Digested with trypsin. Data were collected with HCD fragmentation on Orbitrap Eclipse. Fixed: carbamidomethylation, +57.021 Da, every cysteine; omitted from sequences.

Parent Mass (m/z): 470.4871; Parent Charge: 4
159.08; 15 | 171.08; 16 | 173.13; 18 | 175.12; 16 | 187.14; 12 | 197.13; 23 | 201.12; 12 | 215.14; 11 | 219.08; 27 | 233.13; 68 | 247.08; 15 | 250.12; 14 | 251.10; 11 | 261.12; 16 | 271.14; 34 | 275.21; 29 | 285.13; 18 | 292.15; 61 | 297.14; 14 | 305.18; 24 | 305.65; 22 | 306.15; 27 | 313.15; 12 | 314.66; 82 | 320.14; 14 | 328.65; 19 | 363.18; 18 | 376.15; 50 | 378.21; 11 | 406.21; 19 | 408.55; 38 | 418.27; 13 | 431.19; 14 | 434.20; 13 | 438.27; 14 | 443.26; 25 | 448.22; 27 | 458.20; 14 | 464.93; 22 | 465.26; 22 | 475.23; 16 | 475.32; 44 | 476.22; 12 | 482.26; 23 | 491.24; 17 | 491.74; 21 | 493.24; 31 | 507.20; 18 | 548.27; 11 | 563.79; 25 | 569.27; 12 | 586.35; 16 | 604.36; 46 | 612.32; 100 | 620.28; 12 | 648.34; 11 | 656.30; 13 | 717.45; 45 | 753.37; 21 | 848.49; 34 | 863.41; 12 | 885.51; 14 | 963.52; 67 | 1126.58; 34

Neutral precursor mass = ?
1877.919 Da, where the mass equals 4 times (m/z − 1.00728).

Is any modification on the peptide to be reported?
No modifications to list.

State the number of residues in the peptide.
Its length is 15 residues.

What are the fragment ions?
  275.21 y2 +KK
  475.32 y4 +SI
  604.36 y5 +E
  717.45 y6 +L
  848.49 y7 +M
  963.52 y8 +D
  482.26 y8++
  1126.58 y9 +Y
  563.79 y9++
  612.32 y10++ +P
  408.55 y10+++
  406.21 b3 +YKN
  569.27 b4 +Y
  656.30 b5 +S
  328.65 b5++
  586.35 y5-H2O
  320.14 b5-NH3++
  378.21 a3
  376.15 PYD internal
  493.24 KNYS internal
  620.28 PYDML internal

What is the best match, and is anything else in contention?
YKNYSPYDMLESIKK
Probability correct: 99%

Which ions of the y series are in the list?
y2, y4, y5, y6, y7, y8, y9 and y10.

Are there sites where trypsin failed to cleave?
2 (after K2 and K14).

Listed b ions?
b3, b4 and b5.

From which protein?
Annexin (Anxa2, A0A8C2QG32), residues 232 to 246.